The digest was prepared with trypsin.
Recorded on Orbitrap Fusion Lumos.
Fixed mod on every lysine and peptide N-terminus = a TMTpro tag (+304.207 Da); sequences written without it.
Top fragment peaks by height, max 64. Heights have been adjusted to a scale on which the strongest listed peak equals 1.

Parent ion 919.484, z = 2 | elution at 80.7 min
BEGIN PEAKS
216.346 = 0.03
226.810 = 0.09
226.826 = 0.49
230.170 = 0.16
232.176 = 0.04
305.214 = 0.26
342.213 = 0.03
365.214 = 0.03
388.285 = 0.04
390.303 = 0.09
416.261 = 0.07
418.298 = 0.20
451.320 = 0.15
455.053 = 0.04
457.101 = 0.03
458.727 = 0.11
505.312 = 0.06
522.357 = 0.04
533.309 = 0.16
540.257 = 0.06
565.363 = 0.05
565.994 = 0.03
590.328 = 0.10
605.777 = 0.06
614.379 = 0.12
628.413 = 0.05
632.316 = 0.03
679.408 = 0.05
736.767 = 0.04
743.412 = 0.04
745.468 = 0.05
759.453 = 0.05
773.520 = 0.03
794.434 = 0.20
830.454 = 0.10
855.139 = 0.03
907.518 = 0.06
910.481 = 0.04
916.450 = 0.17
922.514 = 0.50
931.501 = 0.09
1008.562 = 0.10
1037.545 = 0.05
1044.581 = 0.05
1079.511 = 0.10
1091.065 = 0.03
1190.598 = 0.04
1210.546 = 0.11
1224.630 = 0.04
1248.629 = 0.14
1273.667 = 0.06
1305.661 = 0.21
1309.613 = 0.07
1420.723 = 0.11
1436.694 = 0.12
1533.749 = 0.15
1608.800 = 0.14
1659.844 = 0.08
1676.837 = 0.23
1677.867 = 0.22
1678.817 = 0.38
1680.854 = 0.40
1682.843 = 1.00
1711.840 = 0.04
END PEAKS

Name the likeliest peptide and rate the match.
PMGPNDYMVIGLAR, confident

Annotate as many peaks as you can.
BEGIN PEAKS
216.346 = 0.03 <n/a>
226.810 = 0.09 <n/a>
226.826 = 0.49 <n/a>
230.170 = 0.16 <n/a>
232.176 = 0.04 <n/a>
305.214 = 0.26 <whole tag>
342.213 = 0.03 <y3-NH3>
365.214 = 0.03 <n/a>
388.285 = 0.04 <n/a>
390.303 = 0.09 <n/a>
416.261 = 0.07 <y4>
418.298 = 0.20 <n/a>
451.320 = 0.15 <n/a>
455.053 = 0.04 <n/a>
457.101 = 0.03 <n/a>
458.727 = 0.11 <n/a>
505.312 = 0.06 <a2>
522.357 = 0.04 <n/a>
533.309 = 0.16 <b2>
540.257 = 0.06 <n/a>
565.363 = 0.05 <n/a>
565.994 = 0.03 <n/a>
590.328 = 0.10 <b3>
605.777 = 0.06 <n/a>
614.379 = 0.12 <n/a>
628.413 = 0.05 <y6>
632.316 = 0.03 <n/a>
679.408 = 0.05 <n/a>
736.767 = 0.04 <n/a>
743.412 = 0.04 <n/a>
745.468 = 0.05 <n/a>
759.453 = 0.05 <y7>
773.520 = 0.03 <n/a>
794.434 = 0.20 <n/a>
830.454 = 0.10 <n/a>
855.139 = 0.03 <n/a>
907.518 = 0.06 <n/a>
910.481 = 0.04 <precursor-H2O(2+)>
916.450 = 0.17 <b6>
922.514 = 0.50 <y8>
931.501 = 0.09 <n/a>
1008.562 = 0.10 <n/a>
1037.545 = 0.05 <y9>
1044.581 = 0.05 <n/a>
1079.511 = 0.10 <b7>
1091.065 = 0.03 <n/a>
1190.598 = 0.04 <n/a>
1210.546 = 0.11 <b8>
1224.630 = 0.04 <n/a>
1248.629 = 0.14 <y11>
1273.667 = 0.06 <n/a>
1305.661 = 0.21 <y12>
1309.613 = 0.07 <b9>
1420.723 = 0.11 <n/a>
1436.694 = 0.12 <y13>
1533.749 = 0.15 <n/a>
1608.800 = 0.14 <n/a>
1659.844 = 0.08 <n/a>
1676.837 = 0.23 <n/a>
1677.867 = 0.22 <n/a>
1678.817 = 0.38 <n/a>
1680.854 = 0.40 <n/a>
1682.843 = 1.00 <n/a>
1711.840 = 0.04 <n/a>
END PEAKS

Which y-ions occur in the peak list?
y4, y6, y7, y8, y9, y11, y12 and y13.